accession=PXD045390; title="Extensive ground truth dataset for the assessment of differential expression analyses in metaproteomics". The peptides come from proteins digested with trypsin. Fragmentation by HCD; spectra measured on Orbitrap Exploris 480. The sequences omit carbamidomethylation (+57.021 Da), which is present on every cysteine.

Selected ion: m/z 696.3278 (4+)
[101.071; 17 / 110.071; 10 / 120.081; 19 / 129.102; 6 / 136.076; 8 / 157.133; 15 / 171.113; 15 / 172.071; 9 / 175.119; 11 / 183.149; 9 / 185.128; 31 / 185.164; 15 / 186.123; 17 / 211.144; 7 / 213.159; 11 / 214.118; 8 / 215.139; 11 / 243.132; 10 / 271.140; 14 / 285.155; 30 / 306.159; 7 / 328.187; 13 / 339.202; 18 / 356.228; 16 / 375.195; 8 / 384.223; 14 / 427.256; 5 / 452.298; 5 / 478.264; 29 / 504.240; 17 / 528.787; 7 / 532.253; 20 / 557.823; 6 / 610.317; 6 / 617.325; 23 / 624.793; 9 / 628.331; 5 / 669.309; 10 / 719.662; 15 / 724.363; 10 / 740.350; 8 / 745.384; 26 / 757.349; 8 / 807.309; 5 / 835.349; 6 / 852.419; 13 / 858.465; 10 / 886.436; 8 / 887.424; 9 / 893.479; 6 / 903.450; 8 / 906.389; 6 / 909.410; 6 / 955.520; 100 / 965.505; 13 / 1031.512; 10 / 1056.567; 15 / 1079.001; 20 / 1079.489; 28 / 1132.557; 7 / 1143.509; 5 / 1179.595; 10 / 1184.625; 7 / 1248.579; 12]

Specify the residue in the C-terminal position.
That is arginine (R).

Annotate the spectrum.
110.071 immonium H
120.081 immonium F
136.076 immonium Y
171.113 b2
175.119 y1
271.140 GNV internal
285.155 b3
306.159 y2
356.228 a4
384.223 b4
532.253 y4
624.793 y10^2+
669.309 y5
719.662 y17^3+
740.350 y6
887.424 y7
1143.509 y18^2+
1248.579 y10

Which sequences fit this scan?
IGNVIEPDEYEKFPTYFAHPEMR
Estimated probability: 0.90
Apparently also in the isolation window: IAIGEGSFQQTPLQIEAER (3+), giving b2 185.128, y3 375.195, y4 504.240, y5 617.325, b7 628.331, y6 745.384, y7 858.465, b9 903.450, y8 955.520, b10 1031.512, y9 1056.567, b11 1132.557, y10 1184.625